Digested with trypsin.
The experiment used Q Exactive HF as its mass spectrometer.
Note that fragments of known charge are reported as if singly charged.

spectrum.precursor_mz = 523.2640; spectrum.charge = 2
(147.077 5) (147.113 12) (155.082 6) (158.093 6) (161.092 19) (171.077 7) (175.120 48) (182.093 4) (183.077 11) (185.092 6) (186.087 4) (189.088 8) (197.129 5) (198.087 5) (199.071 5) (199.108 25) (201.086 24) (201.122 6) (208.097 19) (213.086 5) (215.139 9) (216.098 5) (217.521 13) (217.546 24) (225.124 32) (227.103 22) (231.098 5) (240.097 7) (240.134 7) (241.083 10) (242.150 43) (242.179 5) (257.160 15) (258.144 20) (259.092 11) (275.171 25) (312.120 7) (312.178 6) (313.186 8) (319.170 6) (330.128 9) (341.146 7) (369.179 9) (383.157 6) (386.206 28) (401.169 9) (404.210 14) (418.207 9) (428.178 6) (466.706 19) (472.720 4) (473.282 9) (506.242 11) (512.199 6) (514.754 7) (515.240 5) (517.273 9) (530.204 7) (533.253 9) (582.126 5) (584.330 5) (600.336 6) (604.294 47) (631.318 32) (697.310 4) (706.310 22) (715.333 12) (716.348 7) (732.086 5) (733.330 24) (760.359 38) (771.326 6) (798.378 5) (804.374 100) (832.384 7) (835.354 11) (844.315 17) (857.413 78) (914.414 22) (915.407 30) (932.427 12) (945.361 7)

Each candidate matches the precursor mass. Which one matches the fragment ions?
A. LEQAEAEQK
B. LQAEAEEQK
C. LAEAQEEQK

It is B, LQAEAEEQK. Counting the matched b and y ions gives 5 for A, 10 for B and 5 for C.

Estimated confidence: high
Fragment assignments: y1 at 147.113, b2-NH3 at 225.124, b2 at 242.150, y2-H2O at 257.160, y2-NH3 at 258.144, y2 at 275.171, internal-EAE-H2O at 312.120, b3 at 313.186, internal-EAE at 330.128, y3-H2O at 386.206, internal-AEAE at 401.169, y3 at 404.210, precursor-NH3++ at 514.754, y4-H2O at 515.240, y4 at 533.253, y5 at 604.294, y6-H2O at 715.333, y6 at 733.330, y7 at 804.374, y8-H2O at 914.414, y8-NH3 at 915.407, y8 at 932.427